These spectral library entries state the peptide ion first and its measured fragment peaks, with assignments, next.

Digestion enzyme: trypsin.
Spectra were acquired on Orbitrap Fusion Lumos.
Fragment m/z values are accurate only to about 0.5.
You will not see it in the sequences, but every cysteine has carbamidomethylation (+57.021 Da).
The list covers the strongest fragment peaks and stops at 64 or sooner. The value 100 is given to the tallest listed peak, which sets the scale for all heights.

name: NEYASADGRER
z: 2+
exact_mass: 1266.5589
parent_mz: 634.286
x: [407.2, 449.0, 478.0, 480.9, 488.9, 491.1, 495.7, 498.8, 499.9, 502.0, 505.9, 507.6, 512.9, 515.4, 517.2, 518.4, 522.3, 525.4, 534.0, 537.1, 538.8, 545.1, 547.1, 552.1, 553.0, 556.0, 559.1, 562.9, 565.0, 567.9, 570.5, 573.4, 575.3, 578.6, 580.5, 582.5, 584.4, 588.5, 590.5, 593.6, 595.3, 597.7, 599.8, 602.9, 604.1, 606.1, 606.8, 607.9, 609.6, 612.1, 614.3, 615.8, 616.8, 619.4, 625.6, 628.1, 727.7, 741.5, 772.4, 789.5, 843.3, 844.5, 1007.5, 1093.6]
abundance: [15, 13, 21, 16, 19, 17, 14, 23, 13, 21, 14, 20, 63, 15, 40, 16, 19, 23, 22, 43, 22, 27, 22, 25, 13, 28, 33, 30, 39, 27, 20, 32, 27, 16, 20, 39, 14, 18, 14, 30, 22, 33, 25, 13, 33, 28, 13, 20, 27, 35, 22, 60, 25, 16, 100, 15, 14, 14, 21, 14, 13, 18, 17, 13]
assignment: ["b3", null, "b4", null, null, null, null, null, null, null, null, null, "y9++", null, "y4", "y4 iso1", null, null, null, null, null, null, null, null, null, null, null, null, null, null, null, null, null, null, null, null, null, null, null, null, null, null, null, null, null, null, null, null, null, null, null, null, null, null, "p-H2O++", null, null, null, null, null, null, null, null, "b10"]
Assignment confidence: very likely

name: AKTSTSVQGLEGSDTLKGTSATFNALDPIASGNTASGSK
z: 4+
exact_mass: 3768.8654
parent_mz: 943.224
x: [183.1, 378.3, 545.5, 675.4, 702.0, 721.4, 732.6, 742.1, 751.3, 789.4, 795.3, 803.5, 808.5, 812.7, 818.8, 828.5, 842.5, 860.6, 861.5, 879.5, 888.6, 903.7, 926.5, 931.7, 973.7, 975.8, 992.6, 1001.8, 1010.8, 1042.8, 1046.7, 1052.4, 1061.3, 1071.6, 1089.6, 1102.7, 1106.7, 1112.6, 1118.7, 1125.9, 1127.4, 1134.8, 1159.7, 1173.8, 1182.8, 1186.6, 1191.9, 1204.6, 1218.6, 1227.4, 1246.8, 1274.8, 1283.9, 1317.8, 1323.5, 1332.5, 1341.5, 1361.8, 1446.9, 1462.8, 1575.8, 1579.9, 1592.9, 1704.0]
abundance: [7, 5, 34, 8, 6, 18, 4, 6, 5, 5, 5, 11, 36, 5, 24, 4, 5, 5, 9, 58, 6, 8, 7, 7, 13, 6, 19, 7, 11, 7, 4, 30, 27, 11, 100, 12, 4, 5, 4, 8, 5, 18, 5, 4, 6, 6, 18, 43, 9, 23, 5, 6, 9, 13, 4, 13, 51, 6, 5, 5, 13, 7, 4, 5]
assignment: ["b2-NH3", "y4", "y12++", "b7", null, "y8", null, null, null, null, null, "b8", "y9", null, "b25+++", null, null, "b9", "y10-H2O", "y10", null, null, null, "b19++", "b10", null, "y11", "b21-H2O++", "b21++", null, null, "b22-H2O++", "b22++", "y12-H2O", "y12", "b11", null, null, null, "b23-H2O++ or b35-H2O+++", null, "b23++", "b12", null, "b24-H2O++", "y13-H2O", "b24++", "y13", null, "b25++", "b13", "b26-H2O++", "b26++", "y14", null, "b27-H2O++", "b27++", "b14", null, "b15", "b16", null, null, "b17"]
Assignment confidence: near certain

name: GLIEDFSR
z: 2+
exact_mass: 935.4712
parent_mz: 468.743
x: [171.2, 175.2, 199.2, 215.2, 227.3, 239.2, 243.2, 245.2, 262.3, 275.2, 284.2, 358.2, 374.4, 383.9, 387.3, 392.2, 395.3, 409.3, 444.6, 450.4, 451.4, 459.9, 507.3, 524.3, 560.4, 592.6, 630.5, 635.3, 637.6, 653.3, 730.5, 748.4, 753.5, 766.4, 822.5, 838.5, 900.6]
abundance: [6, 3, 1, 4, 1, 2, 4, 2, 3, 1, 4, 2, 1, 6, 1, 2, 2, 19, 1, 2, 3, 2, 2, 41, 4, 3, 1, 10, 3, 100, 2, 2, 2, 70, 2, 1, 2]
assignment: ["b2", "y1", null, null, null, null, null, null, "y2", null, "b3", null, null, "y6++", null, null, null, "y3", null, null, null, "p-H2O++", null, "y4", null, null, null, "y5-H2O", null, "y5", null, null, null, "y6", null, null, null]
Assignment confidence: near certain

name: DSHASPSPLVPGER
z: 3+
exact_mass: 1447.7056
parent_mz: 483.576
x: [175.1, 185.2, 211.2, 213.2, 229.6, 244.2, 254.2, 332.5, 340.2, 361.3, 362.3, 367.2, 375.3, 376.4, 377.5, 381.4, 384.6, 390.3, 407.3, 411.2, 426.2, 433.1, 433.9, 437.5, 441.3, 447.3, 449.8, 452.4, 458.3, 464.9, 466.0, 474.1, 477.2, 478.4, 480.3, 496.3, 498.2, 520.3, 536.3, 557.4, 595.3, 609.5, 623.3, 629.4, 631.4, 640.4, 649.4, 664.3, 670.5, 682.3, 686.4, 722.4, 728.4, 736.4, 748.4, 753.4, 767.5, 780.5, 809.5, 852.5, 864.5, 874.5, 892.4, 991.6]
abundance: [4, 18, 4, 13, 13, 6, 4, 4, 4, 9, 4, 3, 3, 7, 3, 12, 8, 17, 4, 6, 3, 4, 5, 4, 9, 5, 7, 4, 100, 17, 3, 8, 10, 4, 3, 3, 20, 5, 4, 25, 4, 4, 13, 10, 6, 22, 12, 36, 10, 32, 15, 6, 3, 11, 3, 38, 12, 7, 4, 7, 8, 4, 53, 7]
assignment: [null, "b2-H2O", null, null, null, null, null, null, "b3", "y3", null, null, null, null, null, "b8-H2O++", null, "b8++", null, "b4", null, null, null, null, "y4-NH3", null, null, null, "y4", null, null, null, null, null, "b5-H2O", "b10++", "b5", null, null, "y5", "b6", null, null, null, null, null, null, "b7-H2O", "y6", "b7", null, null, null, null, null, null, "y7", null, null, null, null, null, "b9", "b10"]
Assignment confidence: near certain

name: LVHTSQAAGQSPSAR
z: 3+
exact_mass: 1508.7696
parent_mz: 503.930
x: [186.1, 215.7, 259.2, 278.3, 281.1, 299.0, 305.6, 314.3, 319.9, 325.0, 333.4, 334.3, 342.9, 346.6, 350.2, 355.4, 360.5, 369.3, 382.4, 390.9, 396.4, 404.9, 413.4, 415.1, 416.0, 424.5, 427.6, 430.3, 433.4, 441.6, 451.2, 477.9, 486.6, 498.2, 517.3, 520.4, 525.3, 538.3, 555.4, 596.4, 624.4, 627.4, 628.4, 638.4, 645.4, 648.5, 649.3, 666.4, 668.3, 684.4, 685.4, 695.4, 702.4, 709.4, 719.4, 737.4, 756.5, 773.4, 780.4, 790.5, 808.5, 844.5, 865.5, 993.6]
abundance: [7, 18, 6, 4, 6, 13, 4, 10, 6, 8, 16, 5, 12, 7, 8, 9, 10, 17, 5, 6, 5, 12, 6, 9, 5, 5, 6, 72, 6, 6, 6, 7, 5, 6, 82, 4, 7, 6, 5, 4, 8, 5, 10, 7, 30, 11, 5, 31, 4, 14, 24, 5, 100, 8, 13, 76, 7, 27, 4, 7, 32, 7, 19, 11]
assignment: [null, "y4++", "y5++", null, null, null, null, null, null, null, "y3 or b6++", null, "y7-H2O++", null, "b3", null, "b7-H2O++", "b7++", null, null, null, "b8++", null, null, null, null, null, "y4", null, null, "b4", null, null, null, "y5", "b5-H2O", null, "b5", null, null, null, "y6-H2O", "y6-NH3", "a6", "y6", "b6-H2O", null, "b6", null, "y7-H2O", "y7-NH3", null, "y7", null, "b7-H2O", "b7", "y8-NH3", "y8", null, "b8-H2O", "b8", "y9", "b9", "b10"]
Assignment confidence: near certain

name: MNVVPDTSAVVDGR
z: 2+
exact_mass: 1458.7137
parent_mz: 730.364
x: [175.2, 203.2, 213.1, 232.2, 246.1, 251.1, 313.3, 317.3, 345.2, 402.3, 416.3, 444.3, 499.8, 503.4, 508.9, 574.5, 587.3, 603.5, 614.4, 616.3, 623.4, 626.4, 630.1, 632.3, 639.1, 673.4, 694.5, 699.4, 703.5, 708.6, 712.4, 715.9, 718.4, 720.9, 743.4, 747.4, 761.3, 772.4, 785.5, 802.5, 804.5, 812.1, 830.6, 860.7, 862.4, 872.6, 919.4, 968.6, 972.5, 998.5, 1002.6, 1009.5, 1016.5, 1042.6, 1065.6, 1115.6, 1147.6, 1164.6, 1176.6, 1181.5, 1205.7, 1214.8, 1276.6, 1312.6]
abundance: [2, 2, 1, 3, 15, 3, 2, 2, 25, 2, 3, 3, 2, 2, 5, 5, 2, 2, 2, 2, 6, 2, 3, 2, 2, 3, 3, 4, 2, 16, 2, 2, 2, 2, 2, 2, 2, 1, 2, 2, 12, 2, 1, 2, 4, 2, 6, 2, 1, 4, 2, 4, 100, 2, 11, 11, 5, 2, 3, 16, 3, 5, 1, 2]
assignment: [null, null, null, "y2", "b2", null, null, null, "b3", null, "a4", "b4", null, null, "y10++", null, null, null, null, null, null, null, null, null, null, null, null, null, null, null, null, null, null, null, null, null, null, null, null, null, "y8", null, null, null, null, null, "y9", null, null, "y10-H2O", null, null, "y10", null, null, "y11", null, null, null, null, null, "y12", null, null]
Assignment confidence: near certain